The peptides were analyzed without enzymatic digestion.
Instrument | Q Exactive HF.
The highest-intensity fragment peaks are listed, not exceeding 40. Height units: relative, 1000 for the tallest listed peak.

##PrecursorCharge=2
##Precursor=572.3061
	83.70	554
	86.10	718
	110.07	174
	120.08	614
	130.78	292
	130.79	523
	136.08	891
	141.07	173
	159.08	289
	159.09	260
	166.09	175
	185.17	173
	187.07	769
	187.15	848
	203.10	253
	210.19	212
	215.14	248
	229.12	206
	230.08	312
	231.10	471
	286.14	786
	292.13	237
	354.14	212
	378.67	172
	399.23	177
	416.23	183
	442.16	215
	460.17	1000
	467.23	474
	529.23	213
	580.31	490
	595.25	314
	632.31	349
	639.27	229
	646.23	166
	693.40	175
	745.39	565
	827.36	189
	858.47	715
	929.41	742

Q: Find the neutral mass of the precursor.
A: Multiplying (m/z − 1.00728) by 2 gives a neutral mass of 1142.598 Da.

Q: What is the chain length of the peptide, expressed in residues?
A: The peptide is 10 residues long.

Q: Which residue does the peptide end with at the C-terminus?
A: Phenylalanine, written F.

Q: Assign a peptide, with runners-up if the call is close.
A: GEVLIDTHLF (firm)

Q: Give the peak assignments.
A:
166.09 y1
416.23 y3
632.31 y5
745.39 y6
858.47 y7
187.07 b2
286.14 b3
399.23 b4
159.08 a2
354.14 int. DTH
467.23 int. IDTH
86.10 immonium L/I
110.07 immonium H
120.08 immonium F

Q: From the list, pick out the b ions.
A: b2, b3 and b4.

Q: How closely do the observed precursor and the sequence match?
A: Calculated m/z 572.3059 implies an error of +0.4 ppm.